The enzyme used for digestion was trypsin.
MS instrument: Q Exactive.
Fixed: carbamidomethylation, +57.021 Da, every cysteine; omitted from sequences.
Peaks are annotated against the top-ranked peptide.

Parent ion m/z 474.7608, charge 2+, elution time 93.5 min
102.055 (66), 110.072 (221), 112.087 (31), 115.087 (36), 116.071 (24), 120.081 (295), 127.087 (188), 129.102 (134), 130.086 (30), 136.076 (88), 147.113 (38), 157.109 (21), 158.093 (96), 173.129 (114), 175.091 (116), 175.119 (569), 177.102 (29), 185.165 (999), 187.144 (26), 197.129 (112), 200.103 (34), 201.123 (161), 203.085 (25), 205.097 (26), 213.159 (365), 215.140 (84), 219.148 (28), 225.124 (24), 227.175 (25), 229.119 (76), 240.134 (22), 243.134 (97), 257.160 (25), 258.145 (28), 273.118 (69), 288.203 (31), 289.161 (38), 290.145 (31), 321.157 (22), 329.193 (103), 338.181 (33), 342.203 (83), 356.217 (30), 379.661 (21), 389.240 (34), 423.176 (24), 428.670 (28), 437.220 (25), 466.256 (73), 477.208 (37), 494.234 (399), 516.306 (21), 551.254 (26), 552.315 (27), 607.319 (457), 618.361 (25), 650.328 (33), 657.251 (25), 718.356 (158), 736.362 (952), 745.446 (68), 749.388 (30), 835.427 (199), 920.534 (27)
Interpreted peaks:
| m/z | ion |
|---|---|
| 102.055 | Imm-E |
| 112.087 | Imm-R-NH3 |
| 120.081 | Imm-F |
| 157.109 | y1-H2O |
| 158.093 | y1-NH3 |
| 175.119 | y1 |
| 177.102 | internal GF-CO |
| 185.165 | a2 |
| 201.123 | internal VE-CO |
| 205.097 | internal GF |
| 213.159 | b2 |
| 215.140 | internal EL-CO |
| 225.124 | internal EL-H2O |
| 229.119 | internal VE |
| 243.134 | internal EL |
| 273.118 | y2-NH3 |
| 290.145 | y2 |
| 342.203 | b3 |
| 477.208 | y4-NH3 |
| 494.234 | y4 |
| 607.319 | y5 |
| 718.356 | y6-H2O |
| 736.362 | y6 |
| 835.427 | y7 |
Rank 1: LVELGFDR (99%)
Share of listed intensity explained: 72%
Residues whose order the peaks leave open: G5-F6